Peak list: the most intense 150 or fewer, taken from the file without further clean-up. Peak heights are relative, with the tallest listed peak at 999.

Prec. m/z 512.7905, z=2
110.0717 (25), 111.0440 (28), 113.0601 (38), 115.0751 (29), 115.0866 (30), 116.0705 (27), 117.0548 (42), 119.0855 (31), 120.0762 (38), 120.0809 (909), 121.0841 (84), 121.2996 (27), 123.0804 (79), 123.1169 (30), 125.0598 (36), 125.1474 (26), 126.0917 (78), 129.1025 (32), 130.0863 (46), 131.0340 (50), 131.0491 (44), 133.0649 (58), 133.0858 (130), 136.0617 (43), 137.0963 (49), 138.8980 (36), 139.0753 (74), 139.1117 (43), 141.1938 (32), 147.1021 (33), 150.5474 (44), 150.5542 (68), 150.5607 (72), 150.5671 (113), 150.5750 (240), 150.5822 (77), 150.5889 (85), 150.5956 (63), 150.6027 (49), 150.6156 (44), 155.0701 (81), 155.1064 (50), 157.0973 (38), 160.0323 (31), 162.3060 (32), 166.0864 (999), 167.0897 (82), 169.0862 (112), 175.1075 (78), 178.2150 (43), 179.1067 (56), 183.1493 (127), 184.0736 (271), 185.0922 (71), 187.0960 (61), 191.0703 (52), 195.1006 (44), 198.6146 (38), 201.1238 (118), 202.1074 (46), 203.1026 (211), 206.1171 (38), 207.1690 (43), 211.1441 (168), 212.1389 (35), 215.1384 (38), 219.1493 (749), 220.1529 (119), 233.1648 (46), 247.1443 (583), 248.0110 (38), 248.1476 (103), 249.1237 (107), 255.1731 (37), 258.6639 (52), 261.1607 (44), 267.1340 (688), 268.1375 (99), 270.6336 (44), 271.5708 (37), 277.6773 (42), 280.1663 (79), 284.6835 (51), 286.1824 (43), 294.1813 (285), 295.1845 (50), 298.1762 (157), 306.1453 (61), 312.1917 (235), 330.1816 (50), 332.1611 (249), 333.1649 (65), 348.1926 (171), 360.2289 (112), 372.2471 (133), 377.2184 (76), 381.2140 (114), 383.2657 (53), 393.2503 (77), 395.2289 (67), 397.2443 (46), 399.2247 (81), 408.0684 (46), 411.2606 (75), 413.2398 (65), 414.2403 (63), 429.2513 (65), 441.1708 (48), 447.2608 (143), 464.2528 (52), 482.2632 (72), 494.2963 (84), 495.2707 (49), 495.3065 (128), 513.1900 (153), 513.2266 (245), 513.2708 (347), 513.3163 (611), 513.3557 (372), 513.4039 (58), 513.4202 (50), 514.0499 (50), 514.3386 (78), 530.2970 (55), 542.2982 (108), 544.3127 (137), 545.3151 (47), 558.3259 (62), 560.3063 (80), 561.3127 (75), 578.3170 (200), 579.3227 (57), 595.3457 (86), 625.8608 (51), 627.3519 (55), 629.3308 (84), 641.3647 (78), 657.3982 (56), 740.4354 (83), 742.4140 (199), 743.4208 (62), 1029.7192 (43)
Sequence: VFLSPLTTF (99%)
Calculated mass: 1023.5641 Da | Bond coverage: 7 of 8 | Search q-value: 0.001 | Taxon: Homo sapiens | Residues the ladder does not order: V1-F2
Peak labels: imm F at 120.08, imm F iso1 at 121.08, int(SP-CO) at 157.10, y1 at 166.09, y1 iso1 at 167.09, int(TT-CO) at 175.11, int(PL-CO) at 183.15, int(SP) at 185.09, int(LS) at 201.12, int(TT) at 203.10, int(PL) at 211.14, int(LT) at 215.14, a2 at 219.15, a2 iso1 at 220.15, int(FL-CO) at 233.16, b2 at 247.14, b2 iso1 at 248.15, y2-H2O at 249.12, int(FL) at 261.16, y2 at 267.13, y2 iso1 at 268.14, int(LSP-H2O) at 280.17, int(PLT-H2O) at 294.18, int(PLT-H2O) iso1 at 295.18, int(LSP) at 298.18, int(PLT) at 312.19, int(FLS-H2O) at 330.18, int(FLS) at 348.19, b3 at 360.23, int(SPLT) at 399.22, int(LSPL) at 411.26, int(PLTT) at 413.24, b4-H2O at 429.25, b4 at 447.26, b5 at 544.31, b5 iso1 at 545.32, y5-H2O at 560.31, y5 at 578.32, y5 iso1 at 579.32, b6 at 657.40, b7-H2O at 740.44

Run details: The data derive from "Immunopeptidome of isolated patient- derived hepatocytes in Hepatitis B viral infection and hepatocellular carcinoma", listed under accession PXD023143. The sample analysed here came from Homo sapiens. Recorded for this sample: extract: HLA-I bound peptides (immunoprecipitation). Digestion: none; peptides measured without protease treatment. Instrument: Orbitrap Fusion Lumos; fragmentation: HCD.